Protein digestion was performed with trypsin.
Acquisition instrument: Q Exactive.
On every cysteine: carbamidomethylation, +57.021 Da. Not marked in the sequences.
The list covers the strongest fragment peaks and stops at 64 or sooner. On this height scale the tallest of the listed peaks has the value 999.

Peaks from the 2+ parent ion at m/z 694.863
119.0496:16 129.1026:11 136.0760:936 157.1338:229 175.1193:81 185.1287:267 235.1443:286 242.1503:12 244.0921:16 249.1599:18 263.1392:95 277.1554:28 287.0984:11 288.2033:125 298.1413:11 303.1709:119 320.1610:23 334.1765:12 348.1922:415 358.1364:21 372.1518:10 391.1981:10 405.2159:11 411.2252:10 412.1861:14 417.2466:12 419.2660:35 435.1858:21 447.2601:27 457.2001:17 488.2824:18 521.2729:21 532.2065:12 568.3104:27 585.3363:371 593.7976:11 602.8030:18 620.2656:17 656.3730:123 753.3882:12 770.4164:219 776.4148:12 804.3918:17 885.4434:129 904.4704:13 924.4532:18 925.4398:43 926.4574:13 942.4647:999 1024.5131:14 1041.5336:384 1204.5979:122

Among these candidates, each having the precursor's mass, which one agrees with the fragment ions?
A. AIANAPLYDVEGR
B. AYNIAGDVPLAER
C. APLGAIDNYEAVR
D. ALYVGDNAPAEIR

Answer: D

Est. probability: 0.99
Fragment annotation:
- 136.0760: immonium Y
- 157.1338: a_2
- 175.1193: y_1
- 185.1287: b_2
- 235.1443: internal-YV-CO
- 249.1599: internal-LY-CO
- 263.1392: internal-YV
- 277.1554: internal-LY
- 287.0984: internal-GDN
- 288.2033: y_2
- 298.1413: internal-PAE
- 320.1610: internal-YVG
- 348.1922: b_3
- 358.1364: internal-GDNA
- 411.2252: internal-PAEI
- 417.2466: y_3
- 419.2660: a_4
- 435.1858: internal-YVGD
- 447.2601: b_4
- 488.2824: y_4
- 521.2729: y_10++
- 568.3104: y_5-NH3
- 585.3363: y_5
- 593.7976: y_11-H2O++
- 602.8030: y_11++
- 656.3730: y_6
- 753.3882: y_7-NH3
- 770.4164: y_7
- 804.3918: b_8
- 885.4434: y_8
- 924.4532: y_9-H2O
- 925.4398: y_9-NH3
- 926.4574: y_9-NH3 M+1
- 942.4647: y_9
- 1024.5131: y_10-NH3
- 1041.5336: y_10
- 1204.5979: y_11